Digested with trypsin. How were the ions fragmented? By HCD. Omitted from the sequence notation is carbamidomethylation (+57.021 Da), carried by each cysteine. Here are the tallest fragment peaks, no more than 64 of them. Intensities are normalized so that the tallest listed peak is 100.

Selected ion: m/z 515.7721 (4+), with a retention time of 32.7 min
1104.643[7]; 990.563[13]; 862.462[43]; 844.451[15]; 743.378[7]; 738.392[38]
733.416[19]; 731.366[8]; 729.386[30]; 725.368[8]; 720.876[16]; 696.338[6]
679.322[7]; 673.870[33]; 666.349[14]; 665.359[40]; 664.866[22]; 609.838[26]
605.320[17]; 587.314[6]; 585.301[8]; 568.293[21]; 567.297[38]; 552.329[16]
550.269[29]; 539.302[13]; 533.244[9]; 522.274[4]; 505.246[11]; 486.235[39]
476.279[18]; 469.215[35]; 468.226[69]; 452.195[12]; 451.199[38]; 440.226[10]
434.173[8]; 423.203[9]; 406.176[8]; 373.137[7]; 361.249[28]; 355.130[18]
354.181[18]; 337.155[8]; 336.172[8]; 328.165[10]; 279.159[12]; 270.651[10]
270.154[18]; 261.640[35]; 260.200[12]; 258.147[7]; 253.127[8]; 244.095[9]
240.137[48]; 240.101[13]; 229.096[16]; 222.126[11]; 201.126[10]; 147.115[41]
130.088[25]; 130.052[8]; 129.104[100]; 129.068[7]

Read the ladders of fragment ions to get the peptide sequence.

Neutral precursor mass: 2059.059 Da, from m/z 515.7721 at charge 4+.

Here is the y series, read from the C-terminus and starting from water plus a proton (19.018):
y1 147.115: +128.097 = K
y2 260.200: +113.085 = L/I
y3 361.249: +101.049 = T
y4 476.279: +115.030 = D
y5 605.320: +129.041 = E
y6 733.416: +128.096 = K
y7 862.462: +129.046 = E
y8 990.563: +128.101 = K
End of the y ladder to MH+: 1069.50 = unidentified residues

b ladder as read from the N-terminus, with a proton (1.007) as the base:
b2 258.147: +257.140 = a mass that would fit E + K, or R + T
b4 486.235: +228.088 = a mass that would fit M + P, or N + N
b5 585.301: +99.066 = V

Joining the ladders at b 585.301 and y 990.563: 485.21 = unidentified residues

That gives [gap 257.140][gap 228.088]V[gap 485.21]KEKEDTLK; these steps do not settle the rest. L = Leu or Ile.

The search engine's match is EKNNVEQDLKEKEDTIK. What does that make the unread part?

The gap of 257.140 is EK, calculated 257.138.
The gap of 228.088 is NN, calculated 228.086.
The gap of 485.21 is EQDL, calculated 485.212.
The peptide's calculated mass is 2059.043 Da.

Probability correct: 99%
Fragment ions:
y1: 147.115
y2: 260.200
y3: 361.249
y4: 476.279
y5: 605.320
y6: 733.416
y7: 862.462
y8: 990.563
y9 2+: 552.329
y10 2+: 609.838
y11 2+: 673.870
y12 2+: 738.392
b2: 258.147
b4: 486.235
b5: 585.301
y1-H2O: 129.104
y1-NH3: 130.088
y5-H2O: 587.314
y7-H2O: 844.451
y11-H2O 2+: 664.866
y11-NH3 2+: 665.359
y12-H2O 2+: 729.386
b2-H2O: 240.137
b3-H2O: 354.181
b4-H2O: 468.226
b4-NH3: 469.215
b5-H2O: 567.297
b6-H2O: 696.338
internal-NN: 229.096
internal-QD: 244.095
internal-NNV: 328.165
internal-EQD-H2O: 355.130
internal-EQD: 373.137